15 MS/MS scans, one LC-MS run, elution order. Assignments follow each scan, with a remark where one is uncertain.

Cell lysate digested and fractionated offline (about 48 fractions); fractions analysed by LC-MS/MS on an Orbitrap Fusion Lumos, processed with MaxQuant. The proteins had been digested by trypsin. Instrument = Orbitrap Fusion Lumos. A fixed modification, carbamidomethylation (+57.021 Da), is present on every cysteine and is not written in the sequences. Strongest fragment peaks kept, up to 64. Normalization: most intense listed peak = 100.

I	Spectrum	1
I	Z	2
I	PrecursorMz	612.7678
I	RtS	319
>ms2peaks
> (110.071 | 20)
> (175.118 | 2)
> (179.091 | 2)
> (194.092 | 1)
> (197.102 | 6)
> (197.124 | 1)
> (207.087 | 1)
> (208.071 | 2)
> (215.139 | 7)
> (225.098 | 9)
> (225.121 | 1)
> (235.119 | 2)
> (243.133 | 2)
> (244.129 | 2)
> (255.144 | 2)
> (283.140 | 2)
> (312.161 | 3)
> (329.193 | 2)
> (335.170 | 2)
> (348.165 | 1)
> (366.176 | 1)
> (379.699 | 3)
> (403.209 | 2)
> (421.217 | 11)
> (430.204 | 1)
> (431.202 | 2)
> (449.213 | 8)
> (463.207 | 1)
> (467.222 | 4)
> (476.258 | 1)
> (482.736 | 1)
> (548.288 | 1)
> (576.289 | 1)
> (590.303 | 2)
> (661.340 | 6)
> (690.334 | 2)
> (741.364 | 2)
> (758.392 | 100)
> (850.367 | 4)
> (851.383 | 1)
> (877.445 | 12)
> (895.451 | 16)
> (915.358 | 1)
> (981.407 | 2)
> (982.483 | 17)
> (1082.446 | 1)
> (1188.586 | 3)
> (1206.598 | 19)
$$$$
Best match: AATMCNLCQR, 90%
Peak annotations:
mz,ion
850.37,y(6)
175.12,y(1)
690.33,y(5)
981.41,y(7)
244.13,b(3)
576.29,y(4)
1082.45,y(8)
463.21,y(3)

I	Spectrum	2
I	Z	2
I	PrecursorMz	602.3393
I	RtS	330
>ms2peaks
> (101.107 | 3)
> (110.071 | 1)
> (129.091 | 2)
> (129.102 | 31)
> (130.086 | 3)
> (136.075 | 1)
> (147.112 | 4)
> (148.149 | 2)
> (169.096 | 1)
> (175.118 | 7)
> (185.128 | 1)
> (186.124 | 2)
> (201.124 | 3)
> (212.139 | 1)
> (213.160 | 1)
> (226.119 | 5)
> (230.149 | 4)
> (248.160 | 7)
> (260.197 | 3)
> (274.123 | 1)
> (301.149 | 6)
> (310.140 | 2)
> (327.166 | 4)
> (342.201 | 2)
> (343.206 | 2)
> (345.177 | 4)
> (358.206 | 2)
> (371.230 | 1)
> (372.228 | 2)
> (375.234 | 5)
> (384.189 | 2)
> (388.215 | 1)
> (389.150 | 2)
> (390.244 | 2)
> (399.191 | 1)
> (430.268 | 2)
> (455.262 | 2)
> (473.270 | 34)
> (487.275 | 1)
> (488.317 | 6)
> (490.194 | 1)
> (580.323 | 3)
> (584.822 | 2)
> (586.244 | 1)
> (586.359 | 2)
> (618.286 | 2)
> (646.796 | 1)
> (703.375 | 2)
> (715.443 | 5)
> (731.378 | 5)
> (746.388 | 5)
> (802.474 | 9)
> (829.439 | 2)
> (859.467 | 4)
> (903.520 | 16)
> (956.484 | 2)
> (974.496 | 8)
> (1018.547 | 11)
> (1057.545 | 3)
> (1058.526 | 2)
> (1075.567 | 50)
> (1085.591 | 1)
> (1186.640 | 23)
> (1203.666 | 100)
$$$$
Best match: KGDTSNIITVR, 99%
Peak annotations:
mz,ion
1203.67,precursor
1075.57,y(10)
903.52,y(8)
1018.55,y(9)
802.47,y(7)
175.12,y(1)
488.32,y(4)
301.15,b(3)
375.23,y(3)
715.44,y(6)
101.11,a(1)
829.44,b(8)
384.19,b(4)-H2O
358.21,y(3)-NH3
186.12,b(2)
586.24,b(6)-NH3
169.10,b(2)-NH3

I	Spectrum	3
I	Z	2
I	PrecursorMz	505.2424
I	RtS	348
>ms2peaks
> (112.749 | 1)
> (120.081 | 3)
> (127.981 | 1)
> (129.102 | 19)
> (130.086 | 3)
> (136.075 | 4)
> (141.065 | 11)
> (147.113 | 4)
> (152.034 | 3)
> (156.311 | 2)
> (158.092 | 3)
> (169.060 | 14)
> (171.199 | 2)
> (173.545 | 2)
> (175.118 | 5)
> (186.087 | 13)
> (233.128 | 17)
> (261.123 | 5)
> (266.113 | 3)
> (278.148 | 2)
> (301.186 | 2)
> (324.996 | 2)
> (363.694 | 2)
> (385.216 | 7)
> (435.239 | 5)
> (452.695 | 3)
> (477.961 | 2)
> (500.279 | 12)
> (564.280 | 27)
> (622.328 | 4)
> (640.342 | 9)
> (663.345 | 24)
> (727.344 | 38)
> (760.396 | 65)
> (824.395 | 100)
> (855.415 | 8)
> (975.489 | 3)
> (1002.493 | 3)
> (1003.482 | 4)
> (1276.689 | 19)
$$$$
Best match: ANPYEM[+15.9949]IR, 99%
Peak annotations:
mz,ion
824.40,y(6)
760.40,y(6)-CH4SO
727.34,y(5)
564.28,y(4)
663.35,y(5)-CH4SO
233.13,internal PY-CO
169.06,b(2)-NH3
186.09,b(2)
500.28,y(4)-CH4SO
261.12,internal PY
435.24,y(3)
175.12,y(1)
136.08,Y immonium
266.11,b(3)-NH3
158.09,a(2)

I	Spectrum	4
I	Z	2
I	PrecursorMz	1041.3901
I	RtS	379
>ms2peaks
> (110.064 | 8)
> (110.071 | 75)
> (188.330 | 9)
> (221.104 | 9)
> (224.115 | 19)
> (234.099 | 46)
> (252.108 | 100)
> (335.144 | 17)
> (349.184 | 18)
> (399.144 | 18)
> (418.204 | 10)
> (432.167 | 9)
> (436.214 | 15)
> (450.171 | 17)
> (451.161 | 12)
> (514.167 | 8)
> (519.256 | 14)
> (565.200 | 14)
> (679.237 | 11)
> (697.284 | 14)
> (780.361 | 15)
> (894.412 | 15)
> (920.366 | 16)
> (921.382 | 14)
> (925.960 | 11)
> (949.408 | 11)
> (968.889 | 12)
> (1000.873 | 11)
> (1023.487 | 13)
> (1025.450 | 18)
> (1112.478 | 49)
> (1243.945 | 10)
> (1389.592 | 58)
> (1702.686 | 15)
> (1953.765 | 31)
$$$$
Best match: GGHM[+15.9949]DDGGYSMNFNM[+15.9949]SSSR, 45%; alternatively GGHM[+15.9949]DDGGYSM[+15.9949]NFNMSSSR, 40%
Peak annotations, assuming the first:
mz,ion
252.11,b(3)
110.07,H immonium
1112.48,y(10)-CH4SO
234.10,b(3)-H2O
224.12,a(3)
1025.45,y(9)-CH4SO
349.18,y(3)
399.14,b(4)
450.17,b(5)-CH4SO
335.14,b(4)-CH4SO
780.36,y(7)-CH4SO
436.21,y(4)
697.28,y(6)
565.20,b(6)-CH4SO
679.24,b(8)-CH4SO
418.20,y(4)-H2O
514.17,b(5)

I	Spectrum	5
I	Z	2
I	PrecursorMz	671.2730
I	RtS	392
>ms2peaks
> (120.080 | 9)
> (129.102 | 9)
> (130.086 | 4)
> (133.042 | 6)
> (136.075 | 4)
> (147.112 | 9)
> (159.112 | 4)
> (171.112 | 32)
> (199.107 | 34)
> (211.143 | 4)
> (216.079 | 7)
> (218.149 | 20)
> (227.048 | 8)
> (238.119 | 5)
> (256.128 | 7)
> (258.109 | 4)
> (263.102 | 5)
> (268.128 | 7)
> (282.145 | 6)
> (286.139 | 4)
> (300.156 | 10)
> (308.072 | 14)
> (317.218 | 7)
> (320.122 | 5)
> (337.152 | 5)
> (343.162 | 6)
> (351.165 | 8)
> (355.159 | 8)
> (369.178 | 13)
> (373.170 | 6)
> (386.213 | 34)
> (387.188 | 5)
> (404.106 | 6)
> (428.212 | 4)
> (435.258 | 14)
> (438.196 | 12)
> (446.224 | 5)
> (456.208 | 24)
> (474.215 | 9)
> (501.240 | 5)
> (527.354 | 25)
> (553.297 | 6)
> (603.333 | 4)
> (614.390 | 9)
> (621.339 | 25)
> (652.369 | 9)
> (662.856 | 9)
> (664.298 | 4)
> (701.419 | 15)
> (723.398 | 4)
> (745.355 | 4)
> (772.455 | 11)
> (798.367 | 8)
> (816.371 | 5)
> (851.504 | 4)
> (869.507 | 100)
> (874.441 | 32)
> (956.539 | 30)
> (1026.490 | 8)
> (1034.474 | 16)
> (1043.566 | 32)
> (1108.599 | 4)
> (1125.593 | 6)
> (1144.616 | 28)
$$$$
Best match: CM[+15.9949]CPLYDPNR, 90%
Peak annotations:
mz,ion
386.21,y(3)
874.44,y(7)
1034.47,y(8)
308.07,b(2)
404.11,b(3)-CH4SO
133.04,a(1)
501.24,y(4)
136.08,Y immonium
664.30,y(5)

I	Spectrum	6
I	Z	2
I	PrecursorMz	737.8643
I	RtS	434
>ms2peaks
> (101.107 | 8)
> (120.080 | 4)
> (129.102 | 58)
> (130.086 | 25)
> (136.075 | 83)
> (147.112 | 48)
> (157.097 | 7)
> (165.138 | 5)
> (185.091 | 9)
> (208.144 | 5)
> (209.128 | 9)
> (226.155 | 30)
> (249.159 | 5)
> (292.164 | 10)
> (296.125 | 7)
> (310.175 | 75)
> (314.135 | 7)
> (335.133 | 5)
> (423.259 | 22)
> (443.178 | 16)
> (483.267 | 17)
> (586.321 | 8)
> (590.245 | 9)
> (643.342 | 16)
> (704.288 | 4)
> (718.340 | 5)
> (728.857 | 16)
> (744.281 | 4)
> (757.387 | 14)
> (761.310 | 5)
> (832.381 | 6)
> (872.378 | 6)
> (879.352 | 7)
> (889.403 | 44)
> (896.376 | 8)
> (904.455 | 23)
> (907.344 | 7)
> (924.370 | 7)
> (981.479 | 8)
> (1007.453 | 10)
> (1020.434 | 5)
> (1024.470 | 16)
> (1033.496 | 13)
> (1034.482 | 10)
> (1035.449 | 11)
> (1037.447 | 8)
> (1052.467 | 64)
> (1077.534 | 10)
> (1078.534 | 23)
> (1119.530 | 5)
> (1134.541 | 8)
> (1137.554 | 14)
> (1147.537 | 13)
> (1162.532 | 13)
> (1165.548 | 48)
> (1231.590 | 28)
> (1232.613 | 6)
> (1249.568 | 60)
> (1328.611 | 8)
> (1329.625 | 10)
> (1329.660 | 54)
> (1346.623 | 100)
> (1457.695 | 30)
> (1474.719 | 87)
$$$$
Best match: KPSEEFNGYLYK, 99%
Peak annotations:
mz,ion
1346.62,y(11)
1474.72,precursor
136.08,Y immonium
310.18,y(2)
1052.47,b(9)
1249.57,y(10)
129.10,y(1)-H2O
147.11,y(1)
1165.55,b(10)
889.40,b(8)
226.16,b(2)
130.09,y(1)-NH3
904.46,y(7)
423.26,y(3)
728.86,precursor-H2O²⁺
1024.47,a(9)
643.34,y(5)
443.18,internal PSEE
757.39,y(6)
1137.55,a(10)
1033.50,y(8)
1162.53,y(9)
1147.54,b(10)-H2O
292.16,y(2)-H2O
1329.63,b(11) isotope
209.13,b(2)-NH3
590.25,internal PSEEF
185.09,internal PS
586.32,y(4)
101.11,a(1)
1328.61,b(11)
296.13,internal PSE-H2O
157.10,internal PS-CO
314.14,internal PSE
872.38,b(8)-NH3
832.38,b(7)
718.34,b(6)
335.13,internal NGY
208.14,b(2)-H2O
704.29,internal PSEEFN
120.08,F immonium

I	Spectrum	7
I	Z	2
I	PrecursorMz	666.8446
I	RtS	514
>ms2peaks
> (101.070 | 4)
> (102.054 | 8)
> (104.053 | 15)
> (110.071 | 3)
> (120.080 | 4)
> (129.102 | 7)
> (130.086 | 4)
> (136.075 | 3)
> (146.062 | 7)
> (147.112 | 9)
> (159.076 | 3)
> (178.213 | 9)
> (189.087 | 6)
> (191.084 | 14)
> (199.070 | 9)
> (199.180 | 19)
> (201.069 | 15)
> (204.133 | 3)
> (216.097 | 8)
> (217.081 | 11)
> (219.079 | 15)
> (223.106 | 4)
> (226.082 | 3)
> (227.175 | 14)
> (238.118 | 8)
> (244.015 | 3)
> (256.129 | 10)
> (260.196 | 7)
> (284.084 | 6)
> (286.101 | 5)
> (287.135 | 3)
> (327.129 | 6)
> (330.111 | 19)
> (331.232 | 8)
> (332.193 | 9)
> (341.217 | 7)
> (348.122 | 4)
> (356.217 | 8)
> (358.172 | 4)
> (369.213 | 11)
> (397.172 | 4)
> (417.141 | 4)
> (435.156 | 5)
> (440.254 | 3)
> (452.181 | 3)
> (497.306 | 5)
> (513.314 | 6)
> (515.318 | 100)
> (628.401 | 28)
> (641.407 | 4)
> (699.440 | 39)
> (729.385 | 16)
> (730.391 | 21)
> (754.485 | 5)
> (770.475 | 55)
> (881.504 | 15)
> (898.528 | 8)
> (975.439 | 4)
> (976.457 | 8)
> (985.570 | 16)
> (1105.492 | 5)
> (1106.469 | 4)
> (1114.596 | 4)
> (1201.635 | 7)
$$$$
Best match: MSESQAALPSALK, 99%
Peak annotations:
mz,ion
515.32,y(5)
770.48,y(8)
699.44,y(7)
628.40,y(6)
330.11,b(3)-H2O
985.57,y(10)
219.08,b(2)
201.07,b(2)-H2O
881.50,y(9)-NH3
104.05,M immonium
191.08,a(2)
369.21,internal ALPS
217.08,internal SE
256.13,internal PSA
199.07,internal SE-H2O
147.11,y(1)
331.23,y(3)
898.53,y(9)
102.05,E immonium
216.10,internal SQ
238.12,internal PSA-H2O
1201.64,y(12)
341.22,y(7)-H2O²⁺
260.20,y(2)
129.10,y(1)-H2O
189.09,internal SE-CO
497.31,y(5)-H2O
435.16,b(4)
1114.60,y(11)
358.17,internal SQAA
101.07,Q immonium
417.14,b(4)-H2O
130.09,y(1)-NH3
348.12,b(3)
287.14,internal SQA
159.08,internal SA

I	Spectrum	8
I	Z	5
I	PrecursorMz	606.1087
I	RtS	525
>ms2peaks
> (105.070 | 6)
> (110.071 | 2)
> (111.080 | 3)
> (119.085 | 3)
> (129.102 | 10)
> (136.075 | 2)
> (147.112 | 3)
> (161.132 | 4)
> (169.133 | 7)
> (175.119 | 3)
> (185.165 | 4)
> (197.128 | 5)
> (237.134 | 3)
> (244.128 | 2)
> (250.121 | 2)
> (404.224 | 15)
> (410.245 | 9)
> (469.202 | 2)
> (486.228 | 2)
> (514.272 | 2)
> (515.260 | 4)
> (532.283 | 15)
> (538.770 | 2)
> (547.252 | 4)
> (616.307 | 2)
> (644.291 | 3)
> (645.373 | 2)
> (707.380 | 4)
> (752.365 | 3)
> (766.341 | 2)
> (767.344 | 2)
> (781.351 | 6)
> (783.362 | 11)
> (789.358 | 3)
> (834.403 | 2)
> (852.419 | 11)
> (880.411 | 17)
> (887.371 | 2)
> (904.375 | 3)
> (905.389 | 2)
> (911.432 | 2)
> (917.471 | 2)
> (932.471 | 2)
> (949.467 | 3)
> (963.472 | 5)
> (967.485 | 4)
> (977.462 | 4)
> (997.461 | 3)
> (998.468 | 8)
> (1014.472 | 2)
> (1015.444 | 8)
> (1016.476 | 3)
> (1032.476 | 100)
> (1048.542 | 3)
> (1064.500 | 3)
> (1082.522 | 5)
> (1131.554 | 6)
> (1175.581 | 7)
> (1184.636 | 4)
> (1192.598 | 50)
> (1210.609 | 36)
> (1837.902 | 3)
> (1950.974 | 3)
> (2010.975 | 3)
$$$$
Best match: VHKEDDGVPVICQVEHPAVTGNLQTQR, 99%
Peak annotations:
mz,ion
880.41,b(8)
532.28,y(4)
404.22,y(3)
852.42,a(8)
781.35,b(7)
515.26,y(4)-NH3
967.49,y(17)-NH3²⁺
977.46,b(9)
1184.64,y(11)
997.46,b(18)-NH3²⁺
175.12,y(1)
949.47,a(9)
1837.90,y(16)
237.13,b(2)
2010.98,b(18)
1950.97,y(17)
538.77,b(10)²⁺
917.47,y(8)
110.07,H immonium
645.37,y(5)
514.27,y(4)-H2O

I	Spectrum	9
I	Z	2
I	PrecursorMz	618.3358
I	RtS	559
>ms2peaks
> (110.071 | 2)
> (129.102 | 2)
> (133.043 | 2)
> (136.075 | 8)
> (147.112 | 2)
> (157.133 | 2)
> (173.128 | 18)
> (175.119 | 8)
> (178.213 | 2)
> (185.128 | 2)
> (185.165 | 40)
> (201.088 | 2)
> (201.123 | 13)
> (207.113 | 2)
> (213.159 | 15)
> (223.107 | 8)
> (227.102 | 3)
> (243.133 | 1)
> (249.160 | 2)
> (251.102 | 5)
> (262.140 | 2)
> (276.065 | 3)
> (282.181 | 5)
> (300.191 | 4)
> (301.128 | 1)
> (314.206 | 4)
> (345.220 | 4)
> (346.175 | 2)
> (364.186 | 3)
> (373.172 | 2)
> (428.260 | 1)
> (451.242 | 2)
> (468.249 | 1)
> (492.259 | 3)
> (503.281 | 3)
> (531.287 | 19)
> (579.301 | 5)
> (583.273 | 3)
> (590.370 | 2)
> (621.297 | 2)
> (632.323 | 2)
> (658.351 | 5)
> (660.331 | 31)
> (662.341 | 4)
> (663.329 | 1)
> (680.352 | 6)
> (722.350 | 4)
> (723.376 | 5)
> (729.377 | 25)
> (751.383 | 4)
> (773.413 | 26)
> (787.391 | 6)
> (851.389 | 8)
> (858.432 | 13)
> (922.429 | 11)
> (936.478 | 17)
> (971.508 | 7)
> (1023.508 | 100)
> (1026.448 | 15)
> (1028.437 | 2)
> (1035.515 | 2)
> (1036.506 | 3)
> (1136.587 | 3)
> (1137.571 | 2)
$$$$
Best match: VISYLEGEAVR, 99%
Peak annotations:
mz,ion
1023.51,y(9)
185.17,a(2)
660.33,y(6)
773.41,y(7)
531.29,y(5)
936.48,y(8)
213.16,b(2)
136.08,Y immonium
223.11,internal SY-CO
175.12,y(1)
282.18,b(3)-H2O
251.10,internal SY
300.19,b(3)
345.22,y(3)
364.19,internal ISY
1136.59,y(10)
346.18,internal ISY-H2O
201.09,internal EA
243.13,internal LE
Likely also present: SILAETEGM[+15.9949]LR [z=2] - b(2) 201.12, b(3) 314.21, y(4) 492.26, y(5) 621.30, y(6) 722.35, y(7) 851.39, y(8) 922.43, y(9) 1035.52

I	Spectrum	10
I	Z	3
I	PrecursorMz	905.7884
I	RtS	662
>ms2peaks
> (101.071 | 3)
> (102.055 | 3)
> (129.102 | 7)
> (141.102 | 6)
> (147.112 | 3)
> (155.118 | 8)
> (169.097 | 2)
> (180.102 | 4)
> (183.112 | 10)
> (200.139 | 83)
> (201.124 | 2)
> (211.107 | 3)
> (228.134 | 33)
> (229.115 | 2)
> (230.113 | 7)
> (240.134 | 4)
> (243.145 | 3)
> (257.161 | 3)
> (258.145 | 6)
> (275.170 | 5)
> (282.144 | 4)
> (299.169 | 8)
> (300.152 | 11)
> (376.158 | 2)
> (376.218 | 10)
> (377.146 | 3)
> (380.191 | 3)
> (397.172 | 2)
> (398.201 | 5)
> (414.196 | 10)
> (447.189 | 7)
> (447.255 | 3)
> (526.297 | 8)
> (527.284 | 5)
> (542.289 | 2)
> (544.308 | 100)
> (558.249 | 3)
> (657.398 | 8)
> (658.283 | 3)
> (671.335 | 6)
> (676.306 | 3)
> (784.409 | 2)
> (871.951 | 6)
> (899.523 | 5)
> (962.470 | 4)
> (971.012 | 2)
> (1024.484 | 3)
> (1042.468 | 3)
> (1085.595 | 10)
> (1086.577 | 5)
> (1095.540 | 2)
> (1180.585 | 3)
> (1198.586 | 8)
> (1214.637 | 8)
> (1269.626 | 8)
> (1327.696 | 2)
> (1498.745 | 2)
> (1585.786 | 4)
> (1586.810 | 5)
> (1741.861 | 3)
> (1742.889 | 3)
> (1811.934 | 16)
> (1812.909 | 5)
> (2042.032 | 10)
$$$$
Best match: NIADLMTQAGVEELDSENKIPATQK, 90%
Peak annotations:
mz,ion
544.31,y(5)
200.14,a(2)
228.13,b(2)
300.15,internal IAD
376.22,y(3)
414.20,b(4)
526.30,y(5)-H2O
299.17,b(3)
230.11,internal TQ
129.10,y(1)-H2O
258.15,y(2)-NH3
141.10,internal PA-CO
398.20,internal PATQ
899.52,y(8)
527.28,b(5)
275.17,y(2)
282.14,b(3)-NH3
180.10,y(3)-NH3²⁺
211.11,b(2)-NH3
447.26,y(4)
243.15,internal NK
147.11,y(1)
101.07,Q immonium
257.16,y(2)-H2O
102.06,E immonium
397.17,b(4)-NH3
229.12,internal DL
201.12,internal DL-CO
169.10,internal PA

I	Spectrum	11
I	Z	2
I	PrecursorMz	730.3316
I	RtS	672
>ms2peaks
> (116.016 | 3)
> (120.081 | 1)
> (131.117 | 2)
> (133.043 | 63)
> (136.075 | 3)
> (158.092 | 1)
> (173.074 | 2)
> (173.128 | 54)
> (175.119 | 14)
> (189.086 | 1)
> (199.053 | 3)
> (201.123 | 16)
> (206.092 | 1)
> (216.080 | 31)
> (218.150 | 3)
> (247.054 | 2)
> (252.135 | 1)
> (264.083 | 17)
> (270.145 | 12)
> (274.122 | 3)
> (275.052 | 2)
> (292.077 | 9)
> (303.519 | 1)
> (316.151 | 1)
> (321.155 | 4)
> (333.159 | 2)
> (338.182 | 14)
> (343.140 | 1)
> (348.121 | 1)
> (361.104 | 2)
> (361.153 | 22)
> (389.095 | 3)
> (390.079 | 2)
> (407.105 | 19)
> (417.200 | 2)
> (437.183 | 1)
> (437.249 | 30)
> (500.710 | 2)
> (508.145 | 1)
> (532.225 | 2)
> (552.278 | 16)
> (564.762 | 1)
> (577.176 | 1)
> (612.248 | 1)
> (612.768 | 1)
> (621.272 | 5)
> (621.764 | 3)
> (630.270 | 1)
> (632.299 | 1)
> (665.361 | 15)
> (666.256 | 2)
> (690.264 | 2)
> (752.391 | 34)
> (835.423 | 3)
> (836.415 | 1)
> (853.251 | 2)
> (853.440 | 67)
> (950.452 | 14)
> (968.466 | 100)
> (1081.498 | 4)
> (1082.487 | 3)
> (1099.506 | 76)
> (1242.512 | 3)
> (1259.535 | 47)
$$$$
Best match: SLCMDTSLDVYR, 99%
Peak annotations:
mz,ion
968.47,y(8)
1099.51,y(9)
853.44,y(7)
133.04,C(cam) immonium
173.13,a(2)
1259.54,y(10)
752.39,y(6)
437.25,y(3)
361.15,b(3)
407.11,internal CMD
264.08,internal CM-CO
201.12,b(2)
552.28,y(4)
665.36,y(5)
175.12,y(1)
338.18,y(2)
950.45,y(8)-H2O
292.08,internal CM
621.27,y(10)-H2O²⁺
1081.50,y(9)-H2O
321.16,y(2)-NH3
274.12,internal LC
1242.51,y(10)-NH3
136.08,Y immonium
1082.49,y(9)-NH3
621.76,y(10)-NH3²⁺
835.42,y(7)-H2O
333.16,a(3)
417.20,internal DTSL
690.26,b(6)-H2O
836.42,y(7)-NH3
343.14,b(3)-H2O
316.15,internal SLD
348.12,internal MDT
189.09,internal TS
630.27,y(10)²⁺
158.09,y(1)-NH3

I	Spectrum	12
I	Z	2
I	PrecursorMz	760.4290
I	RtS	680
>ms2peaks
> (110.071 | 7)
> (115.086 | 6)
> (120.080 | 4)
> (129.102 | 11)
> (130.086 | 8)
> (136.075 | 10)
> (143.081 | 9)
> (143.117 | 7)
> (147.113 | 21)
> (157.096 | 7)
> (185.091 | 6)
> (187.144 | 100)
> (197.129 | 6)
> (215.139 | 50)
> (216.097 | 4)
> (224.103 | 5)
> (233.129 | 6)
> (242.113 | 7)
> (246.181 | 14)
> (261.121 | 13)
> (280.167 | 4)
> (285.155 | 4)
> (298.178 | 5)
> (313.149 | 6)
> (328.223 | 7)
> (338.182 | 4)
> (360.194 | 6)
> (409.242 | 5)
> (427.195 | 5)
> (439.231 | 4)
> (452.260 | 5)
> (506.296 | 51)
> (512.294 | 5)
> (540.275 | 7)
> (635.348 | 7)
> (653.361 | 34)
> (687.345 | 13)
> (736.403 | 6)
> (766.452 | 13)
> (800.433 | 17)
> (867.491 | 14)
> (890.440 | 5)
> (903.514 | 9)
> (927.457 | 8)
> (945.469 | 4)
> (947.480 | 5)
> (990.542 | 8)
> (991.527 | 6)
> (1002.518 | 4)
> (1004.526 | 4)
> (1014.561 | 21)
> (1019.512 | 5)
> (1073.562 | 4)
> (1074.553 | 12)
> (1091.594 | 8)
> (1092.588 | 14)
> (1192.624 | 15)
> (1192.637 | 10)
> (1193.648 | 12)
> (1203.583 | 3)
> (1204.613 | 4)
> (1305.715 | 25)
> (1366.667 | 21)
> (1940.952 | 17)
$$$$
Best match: TILTTSHLFPYVK, 99%
Peak annotations:
mz,ion
187.14,a(2)
506.30,y(4)
215.14,b(2)
653.36,y(5)
1305.72,y(11)
1014.56,b(9)
147.11,y(1)
246.18,y(2)
867.49,b(8)
766.45,y(6)
261.12,internal PY
1193.65,y(10) isotope
1074.55,y(9)-NH3
129.10,y(1)-H2O
1192.64,y(10)
136.08,Y immonium
903.51,y(7)
130.09,y(1)-NH3
990.54,y(8)
1091.59,y(9)
110.07,H immonium
328.22,b(3)
197.13,b(2)-H2O
233.13,internal PY-CO
360.19,internal PYV
736.40,b(7)-H2O
452.26,y(7)²⁺
427.20,internal TTSH
409.24,y(3)
439.23,internal TSHL
120.08,F immonium
338.18,internal SHL
1073.56,y(9)-H2O

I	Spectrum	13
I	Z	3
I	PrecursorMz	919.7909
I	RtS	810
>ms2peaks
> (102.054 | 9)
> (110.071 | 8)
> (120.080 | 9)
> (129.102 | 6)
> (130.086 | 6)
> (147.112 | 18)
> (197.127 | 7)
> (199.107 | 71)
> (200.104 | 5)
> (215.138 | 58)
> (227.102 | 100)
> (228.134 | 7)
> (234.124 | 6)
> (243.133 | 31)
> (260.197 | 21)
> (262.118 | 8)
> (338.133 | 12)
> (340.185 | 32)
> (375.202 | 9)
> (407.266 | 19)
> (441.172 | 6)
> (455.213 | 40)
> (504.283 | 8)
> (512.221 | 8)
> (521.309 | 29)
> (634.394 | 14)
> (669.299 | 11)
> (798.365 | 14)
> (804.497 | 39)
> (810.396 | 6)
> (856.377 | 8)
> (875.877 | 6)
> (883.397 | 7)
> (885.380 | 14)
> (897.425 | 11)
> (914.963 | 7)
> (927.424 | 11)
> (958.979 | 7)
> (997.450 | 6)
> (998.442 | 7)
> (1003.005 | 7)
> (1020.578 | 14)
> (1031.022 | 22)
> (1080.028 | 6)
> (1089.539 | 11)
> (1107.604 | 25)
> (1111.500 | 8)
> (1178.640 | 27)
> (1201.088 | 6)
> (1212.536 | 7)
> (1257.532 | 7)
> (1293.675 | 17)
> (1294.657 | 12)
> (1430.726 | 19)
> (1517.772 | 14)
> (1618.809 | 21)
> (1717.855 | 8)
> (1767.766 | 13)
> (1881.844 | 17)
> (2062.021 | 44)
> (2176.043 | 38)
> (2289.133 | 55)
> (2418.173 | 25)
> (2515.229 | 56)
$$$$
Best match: IEPELDGSSPVTSHDSSTNGLINFIK, 90%
Peak annotations:
mz,ion
227.10,internal EP
199.11,internal EP-CO
215.14,a(2)
2515.23,y(24)
2289.13,y(22)
455.21,internal PELD
804.50,y(7)
2176.04,y(21)
340.19,b(3)
243.13,b(2)
521.31,y(4)
2418.17,y(23)
1031.02,y(20)²⁺
260.20,y(2)
407.27,y(3)
147.11,y(1)
634.39,y(5)
120.08,F immonium
375.20,internal INF
102.05,E immonium
262.12,internal NF
110.07,H immonium
504.28,y(4)-NH3
228.13,internal IN
197.13,internal PV
958.98,y(18)²⁺
130.09,y(1)-NH3
441.17,internal TSHD
1201.09,y(23)-NH3²⁺
129.10,y(1)-H2O
234.12,internal NF-CO

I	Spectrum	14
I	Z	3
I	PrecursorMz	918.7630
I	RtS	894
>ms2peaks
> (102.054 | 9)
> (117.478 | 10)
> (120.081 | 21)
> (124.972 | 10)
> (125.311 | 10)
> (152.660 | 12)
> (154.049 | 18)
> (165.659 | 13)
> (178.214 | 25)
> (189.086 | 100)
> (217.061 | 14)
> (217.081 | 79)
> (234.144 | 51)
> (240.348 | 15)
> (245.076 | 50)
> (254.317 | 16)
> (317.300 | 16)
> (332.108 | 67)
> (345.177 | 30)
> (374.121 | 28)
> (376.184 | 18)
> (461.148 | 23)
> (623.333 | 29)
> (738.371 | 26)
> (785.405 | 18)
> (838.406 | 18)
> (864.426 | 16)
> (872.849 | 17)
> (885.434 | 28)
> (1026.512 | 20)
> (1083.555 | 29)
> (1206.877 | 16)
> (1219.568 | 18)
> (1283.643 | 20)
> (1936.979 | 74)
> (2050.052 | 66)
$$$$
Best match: SEDEEDLGNARPSAPSTLFDFLESK, 90%
Peak annotations:
mz,ion
189.09,a(2)
217.08,b(2)
1936.98,y(18)
332.11,b(3)
2050.05,y(19)
234.14,y(2)
245.08,internal ED
345.18,y(3)-H2O
623.33,y(5)
885.43,y(7)
738.37,y(6)
461.15,b(4)
120.08,F immonium
1283.64,y(11)
376.18,internal LFD
102.05,E immonium

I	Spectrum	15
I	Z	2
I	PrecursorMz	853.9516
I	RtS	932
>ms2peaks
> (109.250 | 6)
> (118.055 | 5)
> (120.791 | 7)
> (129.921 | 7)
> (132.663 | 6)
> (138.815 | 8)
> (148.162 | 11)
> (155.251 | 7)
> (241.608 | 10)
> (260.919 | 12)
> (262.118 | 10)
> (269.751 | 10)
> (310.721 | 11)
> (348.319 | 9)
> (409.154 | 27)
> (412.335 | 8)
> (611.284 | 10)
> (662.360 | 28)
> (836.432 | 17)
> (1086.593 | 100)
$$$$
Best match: FNM[+15.9949]VIPLVDGMIVSR, 90%
Peak annotations:
mz,ion
1086.59,y(10)
662.36,y(6)
409.15,b(3)
262.12,b(2)